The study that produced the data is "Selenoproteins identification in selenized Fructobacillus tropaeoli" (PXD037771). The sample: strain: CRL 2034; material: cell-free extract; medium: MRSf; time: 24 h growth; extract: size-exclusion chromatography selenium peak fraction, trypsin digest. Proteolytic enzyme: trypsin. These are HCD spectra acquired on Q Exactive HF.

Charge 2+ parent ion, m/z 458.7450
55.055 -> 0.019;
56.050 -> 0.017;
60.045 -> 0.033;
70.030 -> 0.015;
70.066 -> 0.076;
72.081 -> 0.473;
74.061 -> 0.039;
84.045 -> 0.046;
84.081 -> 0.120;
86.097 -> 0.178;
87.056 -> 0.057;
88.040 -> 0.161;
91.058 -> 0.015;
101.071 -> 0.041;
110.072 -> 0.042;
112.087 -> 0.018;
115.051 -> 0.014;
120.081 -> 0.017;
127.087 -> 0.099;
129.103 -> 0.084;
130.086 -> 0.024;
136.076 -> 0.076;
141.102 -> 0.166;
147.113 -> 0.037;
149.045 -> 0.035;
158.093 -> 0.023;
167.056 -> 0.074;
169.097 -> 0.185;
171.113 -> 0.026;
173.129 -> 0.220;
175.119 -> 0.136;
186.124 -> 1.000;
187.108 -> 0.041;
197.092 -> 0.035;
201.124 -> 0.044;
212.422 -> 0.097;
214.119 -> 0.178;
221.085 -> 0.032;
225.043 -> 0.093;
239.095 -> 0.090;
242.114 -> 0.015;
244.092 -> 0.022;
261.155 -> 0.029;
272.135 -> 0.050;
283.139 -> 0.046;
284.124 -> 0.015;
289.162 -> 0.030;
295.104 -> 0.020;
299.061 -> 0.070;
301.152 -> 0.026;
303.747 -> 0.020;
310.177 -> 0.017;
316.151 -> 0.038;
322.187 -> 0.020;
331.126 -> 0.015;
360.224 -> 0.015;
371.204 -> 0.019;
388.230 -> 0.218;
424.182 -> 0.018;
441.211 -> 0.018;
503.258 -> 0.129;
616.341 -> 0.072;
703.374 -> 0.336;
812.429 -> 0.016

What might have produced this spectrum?
NVSIDVNR, 99%

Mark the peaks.
175.119 y1 +R | 289.162 y2 +N | 388.230 y3 +V | 503.258 y4 +D | 616.341 y5 +I | 703.374 y6 +S | 214.119 b2 +NV | 301.152 b3 +S | 158.093 y1-NH3 | 272.135 y2-NH3 | 371.204 y3-NH3 | 197.092 b2-NH3 | 283.139 b3-H2O | 284.124 b3-NH3 | 87.056 a1 | 186.124 a2 | 169.097 int VS-H2O | 173.129 int SI-CO | 187.108 int VS | 201.124 int SI | 316.151 int SID | 60.045 imm. S | 72.081 imm. V | 86.097 imm. L/I | 88.040 imm. D | 112.087 imm. R-NH3